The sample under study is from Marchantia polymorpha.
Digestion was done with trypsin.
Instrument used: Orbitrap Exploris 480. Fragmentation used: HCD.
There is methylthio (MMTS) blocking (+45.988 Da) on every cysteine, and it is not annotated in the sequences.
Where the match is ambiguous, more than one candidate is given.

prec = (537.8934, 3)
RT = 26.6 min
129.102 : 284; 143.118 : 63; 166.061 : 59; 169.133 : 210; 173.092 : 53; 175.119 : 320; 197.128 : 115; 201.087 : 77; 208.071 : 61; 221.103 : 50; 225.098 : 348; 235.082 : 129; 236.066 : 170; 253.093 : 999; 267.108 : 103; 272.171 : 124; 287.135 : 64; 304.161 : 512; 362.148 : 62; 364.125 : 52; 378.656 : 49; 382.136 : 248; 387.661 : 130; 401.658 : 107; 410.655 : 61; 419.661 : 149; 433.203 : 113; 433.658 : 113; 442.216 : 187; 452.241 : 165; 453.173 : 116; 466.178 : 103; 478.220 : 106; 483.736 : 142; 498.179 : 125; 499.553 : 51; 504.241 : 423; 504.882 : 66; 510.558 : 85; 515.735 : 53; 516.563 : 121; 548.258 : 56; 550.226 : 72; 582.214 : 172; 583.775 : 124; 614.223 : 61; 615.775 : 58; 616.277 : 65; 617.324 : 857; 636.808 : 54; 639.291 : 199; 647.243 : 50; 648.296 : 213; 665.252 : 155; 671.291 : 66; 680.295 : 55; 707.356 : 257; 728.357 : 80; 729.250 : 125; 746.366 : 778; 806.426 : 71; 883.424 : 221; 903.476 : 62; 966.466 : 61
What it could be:
1. DHEAEM[Oxidation]HELAEER | 99%
Theoretical neutral mass: 1610.6631 Da | Explained intensity: 70% | Species: Marchantia polymorpha | Observed mass: 1610.658 Da
Explained peaks: 173.092 = internal EA-CO, 175.119 = y1, 201.087 = internal EA, 225.098 = a2, 235.082 = b2-H2O, 253.093 = b2, 267.108 = internal HE, 287.135 = y2-NH3, 304.161 = y2, 364.125 = b3-H2O, 382.136 = b3, 433.203 = y3, 433.658 = b7^2+, 442.216 = y7^2+, 453.173 = b4, 483.736 = y8-CH4SO^2+, 498.179 = b8^2+, 499.553 = y12^3+, 504.241 = y4, 515.735 = y8^2+, 516.563 = p-CH4SO^3+, 582.214 = b5, 583.775 = y10-CH4SO^2+, 615.775 = y10^2+, 616.277 = y10^2+ iso1, 617.324 = y5, 648.296 = y11-CH4SO^2+, 665.252 = b6-CH4SO, 671.291 = y11-H2O^2+, 680.295 = y11^2+, 728.357 = y6-H2O, 729.250 = b6, 746.366 = y6, 883.424 = y7, 966.466 = y8-CH4SO